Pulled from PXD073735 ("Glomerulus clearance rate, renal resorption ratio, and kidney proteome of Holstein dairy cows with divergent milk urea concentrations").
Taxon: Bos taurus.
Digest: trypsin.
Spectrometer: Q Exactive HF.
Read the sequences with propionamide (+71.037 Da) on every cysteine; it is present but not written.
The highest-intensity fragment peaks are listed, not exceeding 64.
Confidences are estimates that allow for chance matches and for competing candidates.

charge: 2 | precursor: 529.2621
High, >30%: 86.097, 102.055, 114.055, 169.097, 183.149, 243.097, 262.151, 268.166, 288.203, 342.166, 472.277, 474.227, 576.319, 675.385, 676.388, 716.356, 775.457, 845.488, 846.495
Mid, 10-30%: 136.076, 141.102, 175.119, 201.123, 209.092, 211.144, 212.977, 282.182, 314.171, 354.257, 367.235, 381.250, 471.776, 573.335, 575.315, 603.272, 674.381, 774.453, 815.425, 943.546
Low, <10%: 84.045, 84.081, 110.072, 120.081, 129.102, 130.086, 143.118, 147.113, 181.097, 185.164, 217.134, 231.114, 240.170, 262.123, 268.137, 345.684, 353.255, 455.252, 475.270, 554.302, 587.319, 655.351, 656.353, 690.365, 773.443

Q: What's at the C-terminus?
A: R (arginine).

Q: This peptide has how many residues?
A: 9 residues in total.

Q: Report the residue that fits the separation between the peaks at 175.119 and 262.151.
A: For a gap of 87.032, the match is serine (S), with residue mass 87.032.

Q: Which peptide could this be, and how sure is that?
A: [Acetyl]-AEVLEPDSR
Assignment confidence: 99%

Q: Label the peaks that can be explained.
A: y1 175.12 | y2 262.15 | y4 474.23 | y5 603.27 | y6 716.36 | y7 815.43 | b1 114.06 | b2 243.10 | b3 342.17 | b4 455.25 | a3 314.17 | Imm-E-H2O 84.05 | Imm-L/I 86.10 | Imm-E 102.06
Probably mixed in: LPAVVTADLR/2 at m/z 527.82, with b2 211.14 | b3 282.18 | y2 288.20 | b4 381.25 | y5 575.32 | y6 674.38